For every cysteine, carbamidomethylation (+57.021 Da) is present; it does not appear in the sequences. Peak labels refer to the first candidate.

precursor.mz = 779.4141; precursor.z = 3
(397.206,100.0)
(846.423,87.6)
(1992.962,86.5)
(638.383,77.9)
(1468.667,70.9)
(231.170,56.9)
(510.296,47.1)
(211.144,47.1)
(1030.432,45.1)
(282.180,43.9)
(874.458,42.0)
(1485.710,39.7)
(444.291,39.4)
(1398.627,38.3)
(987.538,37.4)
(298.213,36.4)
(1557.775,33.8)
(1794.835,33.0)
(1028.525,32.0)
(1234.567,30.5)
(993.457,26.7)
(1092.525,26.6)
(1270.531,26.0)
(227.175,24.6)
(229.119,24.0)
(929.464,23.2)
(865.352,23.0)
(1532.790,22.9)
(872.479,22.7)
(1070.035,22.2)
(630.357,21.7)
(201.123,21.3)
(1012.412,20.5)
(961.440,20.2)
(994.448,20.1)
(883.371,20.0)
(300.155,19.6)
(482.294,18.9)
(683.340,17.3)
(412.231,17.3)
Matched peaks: 1992.96 = b_18; 1468.67 = b_13; 231.17 = y_2; 298.21 = b_3; 1234.57 = b_11
Top hit: VVVEM[+15.9949]GGDRQFSFKPLADLLV
Conf.: fairly high
PTMs: oxidation on M5
Chemical formula: C106H170N26O31S
Calculated monoisotopic mass: 2335.2246 Da
Precursor mass error: -1.8 ppm
Backbone bonds with an ion: 5 of 20
Order not shown by the fragments: E4-F11, S12-F13, K14-D18, L20-V21

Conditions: The study covers Synechococcus sp. and Picosynechococcus sp. PCC 7002. Experimental condition: strain: PCC 7002; material: cells; medium: A+ medium, 37 °C, continuous light; treatment: biotin-phenol 2.5 mM 30 min then H2O2 10 mM 1 min (APEX2 labelling); extract: streptavidin enrichment of biotinylated proteins, on-bead trypsin digest. enzyme=trypsin. The instrument in this experiment was Q Exactive HF-X. Where isotope peaks gave a fragment's charge, it was converted to its singly charged m/z.